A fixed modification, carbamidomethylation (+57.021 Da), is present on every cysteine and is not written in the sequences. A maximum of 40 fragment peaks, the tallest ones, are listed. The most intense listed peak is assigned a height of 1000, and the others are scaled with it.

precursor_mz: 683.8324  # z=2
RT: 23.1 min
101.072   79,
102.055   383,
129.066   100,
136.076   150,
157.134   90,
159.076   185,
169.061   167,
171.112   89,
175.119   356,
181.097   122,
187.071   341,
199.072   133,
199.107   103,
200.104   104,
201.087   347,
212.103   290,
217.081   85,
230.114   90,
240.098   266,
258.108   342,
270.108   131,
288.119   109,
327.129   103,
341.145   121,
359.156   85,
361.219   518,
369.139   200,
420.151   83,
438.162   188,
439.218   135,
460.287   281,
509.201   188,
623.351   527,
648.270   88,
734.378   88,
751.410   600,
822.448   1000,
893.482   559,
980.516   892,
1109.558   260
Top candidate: EGAESAAQYVSVR
Estimated confidence: 99%
Monoisotopic mass: 1365.6525 Da; Precursor mass error: -1.6 ppm; Share of listed intensity explained: 84%; Species: Myxococcus xanthus; Precursor neutral mass: 1365.650 Da
Peak identities:
y1: 175.119
y3: 361.219
y4: 460.287
y5: 623.351
y6: 751.410
y7: 822.448
y8: 893.482
y9: 980.516
y10: 1109.558
b2: 187.071
b3: 258.108
y6-NH3: 734.378
b2-H2O: 169.061
b3-H2O: 240.098
b4-H2O: 369.139
a1: 102.055
a2: 159.076
a3: 230.114
int GA: 129.066
int ES-H2O: 199.072
int AQ: 200.104
int AE: 201.087
int ES: 217.081
int AES-H2O: 270.108
int AES: 288.119
int AESA: 359.156
imm Q: 101.072
imm Y: 136.076

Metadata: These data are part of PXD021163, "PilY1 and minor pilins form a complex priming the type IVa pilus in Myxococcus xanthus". In terms of species, the sample is from Myxococcus xanthus DK 1622. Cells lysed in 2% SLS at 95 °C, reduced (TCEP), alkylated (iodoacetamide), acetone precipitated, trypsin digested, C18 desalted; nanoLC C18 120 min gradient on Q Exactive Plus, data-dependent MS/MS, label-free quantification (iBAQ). Recorded for this sample: strain: DK1622 derivative. Digest: trypsin.